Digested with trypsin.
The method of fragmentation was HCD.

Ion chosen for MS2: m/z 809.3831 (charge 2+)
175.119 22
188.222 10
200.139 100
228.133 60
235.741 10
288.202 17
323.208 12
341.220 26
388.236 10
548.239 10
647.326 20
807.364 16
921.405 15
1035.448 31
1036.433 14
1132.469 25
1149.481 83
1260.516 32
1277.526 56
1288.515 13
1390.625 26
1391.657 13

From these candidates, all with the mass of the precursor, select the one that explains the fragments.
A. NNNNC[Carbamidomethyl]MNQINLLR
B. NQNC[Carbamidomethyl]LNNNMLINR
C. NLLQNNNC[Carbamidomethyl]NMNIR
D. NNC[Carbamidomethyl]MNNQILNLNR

Option C, NLLQNNNC[Carbamidomethyl]NMNIR.

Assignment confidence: firm, 99%
Marked peaks:
200.14	a2
1149.48	y9
228.13	b2
1277.53	y10
1260.52	y10-NH3
1035.45	y8
1390.63	y11
341.22	b3
1132.47	y9-NH3
175.12	y1
647.33	y5
288.20	y2
807.36	y6
921.41	y7
323.21	b3-H2O